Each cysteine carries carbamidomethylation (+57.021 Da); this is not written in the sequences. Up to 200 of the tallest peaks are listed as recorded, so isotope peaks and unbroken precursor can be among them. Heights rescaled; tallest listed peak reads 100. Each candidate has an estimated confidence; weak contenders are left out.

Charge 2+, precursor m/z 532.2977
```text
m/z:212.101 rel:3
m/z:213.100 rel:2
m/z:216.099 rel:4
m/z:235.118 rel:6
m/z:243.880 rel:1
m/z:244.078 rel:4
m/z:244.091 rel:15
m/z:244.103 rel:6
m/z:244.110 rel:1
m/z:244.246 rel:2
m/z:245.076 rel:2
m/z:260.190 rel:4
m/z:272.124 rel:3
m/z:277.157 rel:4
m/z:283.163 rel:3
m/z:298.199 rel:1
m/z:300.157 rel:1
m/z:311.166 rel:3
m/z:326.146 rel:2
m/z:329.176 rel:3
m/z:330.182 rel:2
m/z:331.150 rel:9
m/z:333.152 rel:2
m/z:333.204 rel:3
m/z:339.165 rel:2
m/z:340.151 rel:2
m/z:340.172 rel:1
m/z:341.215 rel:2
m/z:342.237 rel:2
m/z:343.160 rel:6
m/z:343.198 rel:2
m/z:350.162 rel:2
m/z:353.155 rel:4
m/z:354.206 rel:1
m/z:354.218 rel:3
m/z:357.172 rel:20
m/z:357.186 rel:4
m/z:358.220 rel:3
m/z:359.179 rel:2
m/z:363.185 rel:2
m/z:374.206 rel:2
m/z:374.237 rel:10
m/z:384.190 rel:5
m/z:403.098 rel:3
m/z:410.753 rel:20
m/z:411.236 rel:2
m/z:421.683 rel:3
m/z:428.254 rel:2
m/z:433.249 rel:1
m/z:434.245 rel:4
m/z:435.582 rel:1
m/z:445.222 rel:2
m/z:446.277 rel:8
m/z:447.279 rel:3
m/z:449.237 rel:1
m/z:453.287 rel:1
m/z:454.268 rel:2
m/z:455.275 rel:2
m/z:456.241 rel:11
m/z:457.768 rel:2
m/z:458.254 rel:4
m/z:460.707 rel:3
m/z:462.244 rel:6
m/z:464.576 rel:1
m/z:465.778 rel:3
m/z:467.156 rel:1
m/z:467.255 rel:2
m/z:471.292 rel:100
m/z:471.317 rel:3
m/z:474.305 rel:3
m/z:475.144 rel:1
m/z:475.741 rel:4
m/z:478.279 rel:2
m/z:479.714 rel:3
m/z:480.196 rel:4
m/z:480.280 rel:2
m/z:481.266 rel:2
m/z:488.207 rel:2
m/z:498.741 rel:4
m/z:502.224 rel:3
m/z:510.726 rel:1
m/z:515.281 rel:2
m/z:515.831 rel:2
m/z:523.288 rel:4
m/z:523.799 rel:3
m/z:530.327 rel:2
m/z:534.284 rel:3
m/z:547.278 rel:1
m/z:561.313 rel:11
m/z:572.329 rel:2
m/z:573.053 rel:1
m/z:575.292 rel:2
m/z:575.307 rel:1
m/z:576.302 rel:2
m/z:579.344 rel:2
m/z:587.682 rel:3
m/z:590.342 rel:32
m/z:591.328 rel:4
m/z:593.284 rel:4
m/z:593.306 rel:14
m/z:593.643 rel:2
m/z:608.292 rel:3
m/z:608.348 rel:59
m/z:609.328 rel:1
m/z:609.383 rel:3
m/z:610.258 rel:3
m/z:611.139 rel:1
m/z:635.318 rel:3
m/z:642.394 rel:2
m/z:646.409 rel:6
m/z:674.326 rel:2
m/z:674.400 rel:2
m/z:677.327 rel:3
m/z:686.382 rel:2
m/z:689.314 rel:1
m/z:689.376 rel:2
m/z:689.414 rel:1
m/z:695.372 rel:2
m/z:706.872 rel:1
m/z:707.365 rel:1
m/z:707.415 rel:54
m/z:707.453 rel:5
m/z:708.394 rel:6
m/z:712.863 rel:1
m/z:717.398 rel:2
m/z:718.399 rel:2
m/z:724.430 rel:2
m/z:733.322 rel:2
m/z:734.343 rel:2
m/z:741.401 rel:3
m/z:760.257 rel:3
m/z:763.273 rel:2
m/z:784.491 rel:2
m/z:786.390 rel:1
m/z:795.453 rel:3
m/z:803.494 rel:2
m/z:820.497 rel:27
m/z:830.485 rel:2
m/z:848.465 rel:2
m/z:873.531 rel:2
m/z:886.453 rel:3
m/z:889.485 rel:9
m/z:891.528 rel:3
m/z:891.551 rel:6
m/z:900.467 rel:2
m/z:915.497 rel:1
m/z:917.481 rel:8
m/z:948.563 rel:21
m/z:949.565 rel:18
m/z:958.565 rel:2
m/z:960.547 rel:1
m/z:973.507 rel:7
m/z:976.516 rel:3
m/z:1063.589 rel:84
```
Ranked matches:
#1 DGAIVHPNLK, 99%
Formula: C47H78N14O14
Calculated mass: 1062.5822 Da
Precursor mass error: -1.3 ppm
Cleavages seen: 8 of 9
Organism: Caulobacter vibrioides
Observed mass: 1062.581 Da
Order not shown by the fragments: N8-L9
What each peak is: 374.237: y3 | 471.292: y4 | 608.348: y5 | 707.415: y6 | 354.218: y6++ | 820.497: y7 | 410.753: y7++ | 891.551: y8 | 446.277: y8++ | 948.563: y9 | 244.091: b3 | 357.172: b4 | 456.241: b5 | 593.306: b6 | 917.481: b9 | 454.268: y4-NH3 | 591.328: y5-NH3 | 339.165: b4-H2O | 575.292: b6-H2O | 786.390: b8-H2O | 900.467: b9-NH3 | 216.099: a3 | 889.485: a9 | 523.288: prec-H2O++ | 1063.589: prec | 212.101: PN internal | 235.118: HP internal | 341.215: GAIV internal | 462.244: HPNL internal | 949.565: y9 isotope

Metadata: Origin (species): Caulobacter vibrioides NA1000. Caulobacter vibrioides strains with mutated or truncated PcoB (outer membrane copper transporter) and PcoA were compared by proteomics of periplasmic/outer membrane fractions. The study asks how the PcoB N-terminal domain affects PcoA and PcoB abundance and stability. Digest: trypsin. Spectrometer: timsTOF Pro.